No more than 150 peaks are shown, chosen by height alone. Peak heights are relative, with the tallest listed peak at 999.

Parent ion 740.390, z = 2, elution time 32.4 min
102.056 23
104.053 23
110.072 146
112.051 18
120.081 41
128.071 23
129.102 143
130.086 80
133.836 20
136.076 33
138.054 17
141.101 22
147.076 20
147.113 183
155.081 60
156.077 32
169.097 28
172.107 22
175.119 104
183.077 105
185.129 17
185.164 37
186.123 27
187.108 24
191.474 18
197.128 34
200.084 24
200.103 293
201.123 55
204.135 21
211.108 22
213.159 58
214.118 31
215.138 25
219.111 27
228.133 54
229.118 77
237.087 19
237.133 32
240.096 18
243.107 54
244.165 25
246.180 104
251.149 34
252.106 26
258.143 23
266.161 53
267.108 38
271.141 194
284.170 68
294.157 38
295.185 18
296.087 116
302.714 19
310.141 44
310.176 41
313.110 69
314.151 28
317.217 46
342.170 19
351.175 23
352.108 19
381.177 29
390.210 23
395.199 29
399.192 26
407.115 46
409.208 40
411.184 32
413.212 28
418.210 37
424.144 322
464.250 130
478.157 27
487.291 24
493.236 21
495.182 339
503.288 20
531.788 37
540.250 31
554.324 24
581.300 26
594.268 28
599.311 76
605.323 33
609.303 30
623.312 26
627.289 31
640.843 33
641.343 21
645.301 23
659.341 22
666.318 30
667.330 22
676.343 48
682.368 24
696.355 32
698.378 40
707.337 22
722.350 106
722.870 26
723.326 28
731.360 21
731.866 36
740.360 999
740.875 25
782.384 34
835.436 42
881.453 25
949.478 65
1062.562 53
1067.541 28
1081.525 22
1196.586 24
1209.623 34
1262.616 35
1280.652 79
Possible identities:
* AQAFLNHVK[Carboxymethyl]EHK, probability 0.75
Precursor neutral mass: 1478.765 Da
Annotation: 102.056 -> imm. E; 110.072 -> imm. H; 120.081 -> imm. F; 129.102 -> y1-H2O+; 130.086 -> y1-NH3+; 147.113 -> y1+; 172.107 -> a2+; 183.077 -> b2-NH3+; 200.103 -> b2+; 266.161 -> y2-H2O+; 271.141 -> b3+; 284.170 -> y2+; 351.175 -> int(NHV); 390.210 -> a4+; 395.199 -> y3-H2O+; 413.212 -> y3+; 418.210 -> b4+; 531.788 -> y8++; 581.300 -> y4-H2O+; 599.311 -> y4+; 605.323 -> y9++; 640.843 -> y10++; 641.343 -> y10++ iso1; 667.330 -> b11++; 696.355 -> y11-NH3++; 698.378 -> y5+; 731.866 -> p-NH3++; 782.384 -> b7+; 835.436 -> y6+; 881.453 -> b8+; 949.478 -> y7+; 1062.562 -> y8+; 1067.541 -> b9+; 1196.586 -> b10+; 1209.623 -> y9+; 1280.652 -> y10+

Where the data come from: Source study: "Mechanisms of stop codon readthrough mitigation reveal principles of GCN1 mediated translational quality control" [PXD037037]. The study covers Caenorhabditis elegans and Homo sapiens. Proteolysis was carried out with trypsin. Spectra from Q Exactive HF, fragmentation method HCD.